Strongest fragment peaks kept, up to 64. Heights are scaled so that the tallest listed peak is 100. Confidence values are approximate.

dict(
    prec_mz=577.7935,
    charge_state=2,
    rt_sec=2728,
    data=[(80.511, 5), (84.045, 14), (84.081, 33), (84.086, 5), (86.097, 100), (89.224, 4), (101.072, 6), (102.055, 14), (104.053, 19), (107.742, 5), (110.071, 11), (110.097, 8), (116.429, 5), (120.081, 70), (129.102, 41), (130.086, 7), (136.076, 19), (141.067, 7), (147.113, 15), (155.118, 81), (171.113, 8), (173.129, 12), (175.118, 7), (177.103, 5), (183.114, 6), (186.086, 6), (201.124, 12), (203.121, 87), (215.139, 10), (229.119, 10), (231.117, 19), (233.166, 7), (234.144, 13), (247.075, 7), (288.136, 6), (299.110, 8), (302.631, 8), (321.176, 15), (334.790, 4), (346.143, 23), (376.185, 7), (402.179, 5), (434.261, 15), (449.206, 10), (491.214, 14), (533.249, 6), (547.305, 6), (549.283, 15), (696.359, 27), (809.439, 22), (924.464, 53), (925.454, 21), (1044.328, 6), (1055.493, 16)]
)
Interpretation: VMDLFDLSSK [secure, 99%]
Modified residues: none
Chemical formula: C51H83N11O17S
Precursor mass error: +3.1 ppm
Share of listed intensity explained: 66%
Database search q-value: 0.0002
Species: Anaerostipes caccae
Order not shown by the fragments: V1-M2
Ions assigned: imm K-NH3 at 84.08 | imm L/I at 86.10 | imm M at 104.05 | imm F at 120.08 | y1-H2O at 129.10 | y1-NH3 at 130.09 | y1 at 147.11 | int LS-CO at 173.13 | int LS-H2O at 183.11 | int LS at 201.12 | a2 at 203.12 | int DL at 229.12 | b2 at 231.12 | y2 at 234.14 | int MD at 247.08 | y3 at 321.18 | b3 at 346.14 | int DLF at 376.19 | y4 at 434.26 | int DLFD at 491.21 | y5 at 549.28 | y6 at 696.36 | y7 at 809.44 | y8 at 924.46

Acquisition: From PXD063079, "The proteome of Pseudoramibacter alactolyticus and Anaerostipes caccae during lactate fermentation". Species listed for the study: Anaerostipes caccae and Pseudoramibacter alactolyticus. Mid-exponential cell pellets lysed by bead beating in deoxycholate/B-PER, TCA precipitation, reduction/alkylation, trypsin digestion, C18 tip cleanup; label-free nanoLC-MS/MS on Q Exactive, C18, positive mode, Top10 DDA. The proteins underwent trypsin digestion. Spectra from Q Exactive, fragmentation method HCD.